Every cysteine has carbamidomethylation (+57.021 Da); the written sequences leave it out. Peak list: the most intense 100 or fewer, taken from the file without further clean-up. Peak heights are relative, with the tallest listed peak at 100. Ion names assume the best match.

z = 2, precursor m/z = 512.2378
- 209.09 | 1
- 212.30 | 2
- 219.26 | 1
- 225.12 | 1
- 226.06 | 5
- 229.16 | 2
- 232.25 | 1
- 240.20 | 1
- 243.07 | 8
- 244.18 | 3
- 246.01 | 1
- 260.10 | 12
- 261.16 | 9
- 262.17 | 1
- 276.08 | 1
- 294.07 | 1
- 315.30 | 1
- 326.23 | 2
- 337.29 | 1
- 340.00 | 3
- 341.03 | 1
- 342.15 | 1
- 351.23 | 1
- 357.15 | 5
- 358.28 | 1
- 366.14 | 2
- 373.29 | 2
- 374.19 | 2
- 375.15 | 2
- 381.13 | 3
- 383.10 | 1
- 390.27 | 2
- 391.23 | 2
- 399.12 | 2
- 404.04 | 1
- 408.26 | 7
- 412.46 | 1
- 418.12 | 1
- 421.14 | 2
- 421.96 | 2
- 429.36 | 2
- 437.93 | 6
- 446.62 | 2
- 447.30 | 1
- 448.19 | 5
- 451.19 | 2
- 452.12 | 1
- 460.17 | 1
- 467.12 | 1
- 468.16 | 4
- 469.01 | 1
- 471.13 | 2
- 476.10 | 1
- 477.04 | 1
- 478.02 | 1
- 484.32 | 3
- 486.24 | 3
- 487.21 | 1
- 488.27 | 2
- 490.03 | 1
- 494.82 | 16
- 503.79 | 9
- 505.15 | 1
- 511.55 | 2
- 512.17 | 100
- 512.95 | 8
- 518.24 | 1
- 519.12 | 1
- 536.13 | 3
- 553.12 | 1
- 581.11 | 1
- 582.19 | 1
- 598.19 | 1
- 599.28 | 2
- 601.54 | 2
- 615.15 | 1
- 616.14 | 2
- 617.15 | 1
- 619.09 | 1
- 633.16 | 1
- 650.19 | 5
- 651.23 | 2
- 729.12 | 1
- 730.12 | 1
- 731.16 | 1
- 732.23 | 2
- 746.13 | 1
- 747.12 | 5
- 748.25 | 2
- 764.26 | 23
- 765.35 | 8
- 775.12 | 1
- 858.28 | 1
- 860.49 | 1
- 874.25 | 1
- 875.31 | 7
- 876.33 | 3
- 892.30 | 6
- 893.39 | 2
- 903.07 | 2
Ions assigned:
b2-NH3 or y2-H2O	243.07
b2	260.10
b3-NH3	357.15
b3-NH3 13C	358.28
b3	374.19
y3	408.26
b4-NH3	471.13
y4-NH3	519.12
y4	536.13
b5-H2O	598.19
b5	616.14
b5 13C	617.15
y5-NH3	633.16
y5	650.19
y5 13C	651.23
y6	764.26
y6 13C	765.35
y7	892.30
y7 13C	893.39
Proposed peptide: MQNNQFNK, 99%
Chemical formula: C42H66N14O14S | Monoisotopic mass: 1022.4604 Da | Cleavages seen: 5 of 7 | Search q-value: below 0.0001 | Protein: Isoform Beta of Translation initiation factor IF-2 (infB, P17889-2) | Position in protein: 1-8 | Species: Bacillus subtilis | Neutral mass: 1022.461 Da | Stretches of unproven order: F6-K8

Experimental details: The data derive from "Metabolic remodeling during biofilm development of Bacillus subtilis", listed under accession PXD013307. Species of origin: Bacillus subtilis subsp. subtilis NCIB 3610 = ATCC 6051 = DSM 10. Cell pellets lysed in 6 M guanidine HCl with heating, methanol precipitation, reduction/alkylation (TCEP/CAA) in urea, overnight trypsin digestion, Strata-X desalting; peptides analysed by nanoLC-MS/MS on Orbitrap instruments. Sample details: strain: NCIB 3610; material: pellicle biofilm cells; time: 28 h. The digest was prepared with trypsin. Fragmentation mode: HCD. Fragment tolerance: 0.5 m/z.